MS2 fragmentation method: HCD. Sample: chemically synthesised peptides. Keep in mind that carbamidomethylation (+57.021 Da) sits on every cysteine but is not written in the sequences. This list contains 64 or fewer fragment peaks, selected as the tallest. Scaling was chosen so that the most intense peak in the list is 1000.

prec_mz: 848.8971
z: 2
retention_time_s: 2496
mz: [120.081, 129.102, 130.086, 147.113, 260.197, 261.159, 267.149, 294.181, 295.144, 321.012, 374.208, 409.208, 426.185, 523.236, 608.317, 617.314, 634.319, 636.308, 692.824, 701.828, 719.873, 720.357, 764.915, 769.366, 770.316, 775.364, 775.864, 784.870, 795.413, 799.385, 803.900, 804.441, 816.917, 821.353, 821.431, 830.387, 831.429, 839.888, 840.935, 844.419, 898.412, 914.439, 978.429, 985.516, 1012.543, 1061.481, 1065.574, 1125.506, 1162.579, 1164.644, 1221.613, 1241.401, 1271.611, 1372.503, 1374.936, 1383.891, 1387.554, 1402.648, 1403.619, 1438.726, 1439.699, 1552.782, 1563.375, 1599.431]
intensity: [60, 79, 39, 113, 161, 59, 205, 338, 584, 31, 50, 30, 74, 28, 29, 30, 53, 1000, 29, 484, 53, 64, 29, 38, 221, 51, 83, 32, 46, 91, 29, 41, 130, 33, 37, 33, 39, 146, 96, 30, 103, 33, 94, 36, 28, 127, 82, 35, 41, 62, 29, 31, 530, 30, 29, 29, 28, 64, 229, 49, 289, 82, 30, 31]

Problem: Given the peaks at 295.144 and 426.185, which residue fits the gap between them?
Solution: The observed gap, 131.041, agrees with the residue mass of methionine (M), 131.040.

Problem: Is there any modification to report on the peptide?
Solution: No modifications to list.

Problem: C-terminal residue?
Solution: It is lysine (K).

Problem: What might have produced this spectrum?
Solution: FFMPLYKGCSGDFK
Confidence: confident, 99%
Other contenders: nothing close

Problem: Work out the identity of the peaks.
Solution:
y11²⁺: 636.31
b2: 295.14
y11: 1271.61
y12²⁺: 701.83
y2: 294.18
b12: 1403.62
y7: 770.32
a2: 267.15
prec-H2O²⁺: 839.89
y9: 1061.48
y1: 147.11
y8: 898.41
b6: 799.39
y13²⁺ iso1: 775.86
y1-H2O: 129.10
b3: 426.19
y12: 1402.65
imm(F): 120.08
y13²⁺: 775.36
PLY internal: 374.21
y1-NH3: 130.09
y3: 409.21
y12-H2O²⁺: 692.82
b4: 523.24

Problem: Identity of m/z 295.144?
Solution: The signal at m/z 295.144 corresponds to b2, namely the first 2 residues (FF), charge 1+.

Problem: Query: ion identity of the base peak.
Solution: Peak at m/z 636.308, assigned y11²⁺: the last 11 residues (PLYKGCSGDFK), charge 2+.

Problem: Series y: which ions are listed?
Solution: y1, y2, y3, y7, y8, y9, y11, y12 and y13.

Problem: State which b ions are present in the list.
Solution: b2, b3, b4, b6 and b12.